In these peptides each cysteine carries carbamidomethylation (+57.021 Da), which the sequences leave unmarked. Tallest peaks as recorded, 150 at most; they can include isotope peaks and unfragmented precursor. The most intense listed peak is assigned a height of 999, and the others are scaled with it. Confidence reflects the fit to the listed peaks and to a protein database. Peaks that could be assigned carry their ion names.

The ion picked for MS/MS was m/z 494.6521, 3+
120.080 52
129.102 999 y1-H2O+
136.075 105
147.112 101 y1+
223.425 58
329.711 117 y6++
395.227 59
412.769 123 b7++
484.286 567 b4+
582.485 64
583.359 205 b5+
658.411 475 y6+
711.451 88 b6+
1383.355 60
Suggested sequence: RIVDVKIPTLTVK
Match probability: 0.90
Modified residues: none
Formula: C68H124N18O18
Calculated monoisotopic mass: 1480.9341 Da
Mass error: +0.3 ppm
Matched intensity: 87%
Bonds covered: 5 of 12
Protein match: A-type ATP synthase subunit D (atpD, A0A060HTX6)
Residues the ladder does not order: R1-D4, P8-V12

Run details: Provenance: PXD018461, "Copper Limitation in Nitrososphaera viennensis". Biological source: Nitrososphaera viennensis EN76. Sample conditions: strain: EN76; material: cells; treatment: copper limitation (TETA chelator); time: 13 days; extract: TRIzol protein extract. The protease here was trypsin. Acquisition was done on Q Exactive Plus. Peaks come from MaxQuant's processed lists, in which most multiply charged fragments are given as 1+.